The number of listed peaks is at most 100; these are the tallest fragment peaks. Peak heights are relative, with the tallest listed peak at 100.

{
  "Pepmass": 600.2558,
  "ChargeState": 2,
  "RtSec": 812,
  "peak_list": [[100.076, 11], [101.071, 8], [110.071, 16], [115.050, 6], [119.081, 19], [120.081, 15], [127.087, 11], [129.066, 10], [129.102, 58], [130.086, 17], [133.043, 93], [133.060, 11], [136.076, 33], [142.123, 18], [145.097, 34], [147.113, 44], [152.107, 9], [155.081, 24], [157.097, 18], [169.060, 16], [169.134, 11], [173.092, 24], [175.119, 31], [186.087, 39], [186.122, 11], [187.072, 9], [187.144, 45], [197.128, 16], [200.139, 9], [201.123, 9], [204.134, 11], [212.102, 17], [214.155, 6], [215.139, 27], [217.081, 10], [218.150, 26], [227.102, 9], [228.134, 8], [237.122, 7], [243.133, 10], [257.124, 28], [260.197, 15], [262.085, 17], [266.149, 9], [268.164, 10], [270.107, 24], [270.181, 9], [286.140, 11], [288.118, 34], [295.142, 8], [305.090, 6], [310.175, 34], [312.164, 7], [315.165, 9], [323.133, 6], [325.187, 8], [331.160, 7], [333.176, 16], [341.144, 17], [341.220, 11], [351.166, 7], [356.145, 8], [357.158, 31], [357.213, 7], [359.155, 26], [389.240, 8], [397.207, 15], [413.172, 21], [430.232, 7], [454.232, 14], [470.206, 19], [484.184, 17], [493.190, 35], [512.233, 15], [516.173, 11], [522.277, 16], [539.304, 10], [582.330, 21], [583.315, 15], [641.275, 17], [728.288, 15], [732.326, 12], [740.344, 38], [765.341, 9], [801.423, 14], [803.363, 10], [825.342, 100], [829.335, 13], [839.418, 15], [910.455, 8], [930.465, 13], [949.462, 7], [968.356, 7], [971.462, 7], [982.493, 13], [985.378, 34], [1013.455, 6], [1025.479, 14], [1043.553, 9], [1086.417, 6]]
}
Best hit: LTC[Carbamidomethyl]PEEC[Carbamidomethyl]YK
Probability correct: 99%
Alternative assignments: none
Modified residues: carbamidomethylation on C3 and carbamidomethylation on C7; Chemical formula: C50H78N12O18S2; Monoisotopic mass: 1198.4998 Da; Intensity explained: 38%; Precursor neutral mass: 1198.497 Da
What each peak is: [(129.102, "y1-18"), (130.086, "y1-17"), (133.043, "immonium C(cam)"), (136.076, "immonium Y"), (147.113, "y1"), (187.144, "a2"), (197.128, "b2-18"), (215.139, "b2"), (310.175, "y2"), (356.145, "PEE internal"), (357.158, "b3-18"), (413.172, "y6^2+"), (470.206, "y3"), (484.184, "y7-18^2+"), (493.190, "y7^2+"), (516.173, "C[Carbamidomethyl]PEE internal"), (728.288, "y5"), (825.342, "y6"), (985.378, "y7"), (1086.417, "y8")]

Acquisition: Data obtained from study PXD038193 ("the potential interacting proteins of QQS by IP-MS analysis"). Sample species: Arabidopsis thaliana. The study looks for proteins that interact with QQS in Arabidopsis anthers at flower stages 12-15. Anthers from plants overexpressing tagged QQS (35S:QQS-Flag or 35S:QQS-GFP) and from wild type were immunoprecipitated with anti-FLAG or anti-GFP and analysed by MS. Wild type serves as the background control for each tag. The sample: material: anthers; time: flower stage 12-15; genotype: QQS overexpression (35S:QQS-GFP); extract: anti-GFP immunoprecipitation. Digested with trypsin. Fragmentation was carried out by HCD, with LTQ as the instrument.